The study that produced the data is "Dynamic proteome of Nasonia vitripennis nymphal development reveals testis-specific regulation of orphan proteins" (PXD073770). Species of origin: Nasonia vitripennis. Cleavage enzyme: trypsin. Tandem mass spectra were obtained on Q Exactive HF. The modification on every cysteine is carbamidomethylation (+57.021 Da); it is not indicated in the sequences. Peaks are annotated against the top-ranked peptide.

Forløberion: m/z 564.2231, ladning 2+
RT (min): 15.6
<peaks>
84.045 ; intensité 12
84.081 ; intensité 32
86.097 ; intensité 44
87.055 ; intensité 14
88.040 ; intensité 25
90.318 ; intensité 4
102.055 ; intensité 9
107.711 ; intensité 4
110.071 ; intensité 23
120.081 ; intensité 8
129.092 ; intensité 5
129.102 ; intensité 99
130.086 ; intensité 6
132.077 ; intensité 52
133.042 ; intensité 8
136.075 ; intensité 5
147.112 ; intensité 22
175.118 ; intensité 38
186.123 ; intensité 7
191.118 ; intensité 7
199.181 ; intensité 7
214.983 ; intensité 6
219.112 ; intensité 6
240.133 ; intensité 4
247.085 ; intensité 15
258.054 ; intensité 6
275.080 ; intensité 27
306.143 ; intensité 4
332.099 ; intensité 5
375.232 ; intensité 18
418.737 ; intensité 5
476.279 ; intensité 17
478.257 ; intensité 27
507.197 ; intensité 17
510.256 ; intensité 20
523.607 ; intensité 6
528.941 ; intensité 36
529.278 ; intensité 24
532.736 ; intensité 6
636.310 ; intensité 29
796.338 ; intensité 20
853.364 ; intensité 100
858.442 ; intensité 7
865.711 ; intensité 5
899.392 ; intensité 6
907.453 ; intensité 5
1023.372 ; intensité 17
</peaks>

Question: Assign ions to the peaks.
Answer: 175.12 [y1]; 375.23 [y3]; 476.28 [y4]; 636.31 [y5]; 796.34 [y6]; 853.36 [y7]; 507.20 [y8(2+)]; 275.08 [b2]; 332.10 [b3]; 258.05 [b2-NH3]; 87.06 [a1]; 247.09 [a2]; 86.10 [Imm-L/I]; 133.04 [Imm-C(cam)]

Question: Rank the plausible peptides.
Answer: NCGCCTSLR (very high)

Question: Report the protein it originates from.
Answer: DUF4773 domain-containing protein (A0A7M7GEH6), residues 36 to 44.